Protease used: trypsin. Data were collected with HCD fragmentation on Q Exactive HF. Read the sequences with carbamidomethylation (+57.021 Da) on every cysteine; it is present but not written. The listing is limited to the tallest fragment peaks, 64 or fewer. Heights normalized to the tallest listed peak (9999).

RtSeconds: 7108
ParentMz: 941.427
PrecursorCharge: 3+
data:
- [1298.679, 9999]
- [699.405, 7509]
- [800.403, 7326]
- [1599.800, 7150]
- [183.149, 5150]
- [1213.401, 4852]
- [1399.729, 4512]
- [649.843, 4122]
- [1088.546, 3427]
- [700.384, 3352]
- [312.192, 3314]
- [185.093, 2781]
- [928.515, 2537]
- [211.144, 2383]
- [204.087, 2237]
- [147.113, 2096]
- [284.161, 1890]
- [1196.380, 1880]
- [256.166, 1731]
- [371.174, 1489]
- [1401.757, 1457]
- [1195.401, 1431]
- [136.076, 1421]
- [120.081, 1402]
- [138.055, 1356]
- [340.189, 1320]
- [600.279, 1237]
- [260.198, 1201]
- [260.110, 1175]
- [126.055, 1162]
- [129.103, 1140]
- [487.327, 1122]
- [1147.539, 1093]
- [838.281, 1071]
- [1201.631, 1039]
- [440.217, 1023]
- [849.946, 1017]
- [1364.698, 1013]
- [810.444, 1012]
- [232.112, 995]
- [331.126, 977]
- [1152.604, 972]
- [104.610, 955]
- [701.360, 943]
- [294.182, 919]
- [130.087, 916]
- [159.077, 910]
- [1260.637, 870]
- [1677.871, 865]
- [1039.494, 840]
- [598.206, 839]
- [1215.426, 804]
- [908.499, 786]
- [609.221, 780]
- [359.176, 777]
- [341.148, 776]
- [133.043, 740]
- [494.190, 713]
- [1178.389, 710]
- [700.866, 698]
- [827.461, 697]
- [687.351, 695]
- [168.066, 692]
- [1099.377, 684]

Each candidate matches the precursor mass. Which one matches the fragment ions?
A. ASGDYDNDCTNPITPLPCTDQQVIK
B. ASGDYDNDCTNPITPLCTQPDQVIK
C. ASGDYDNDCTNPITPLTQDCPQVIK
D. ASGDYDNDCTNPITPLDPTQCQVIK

Answer: B
Matching the b and y ions to the spectrum gives 15 for A, 18 for B, 15 for C and 15 for D.

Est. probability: 0.99
Marked peaks: 129.103 y1-H2O, 130.087 y1-NH3, 133.043 imm. C(cam), 136.076 imm. Y, 147.113 y1, 159.077 b2, 183.149 int(PI-CO), 211.144 int(PI), 260.198 y2, 294.182 int(PIT-H2O), 312.192 int(PIT), 331.126 b4, 341.148 int(QPD), 371.174 int(PLC), 440.217 int(PDQV), 487.327 y4, 494.190 b5, 600.279 int(PLCTQ), 609.221 b6, 649.843 y11 2+, 699.405 y6, 810.444 y7-NH3, 827.461 y7, 838.281 b8, 928.515 y8, 1088.546 y9, 1099.377 b10, 1195.401 b11-H2O, 1196.380 b11-NH3, 1201.631 y10, 1213.401 b11, 1298.679 y11, 1399.729 y12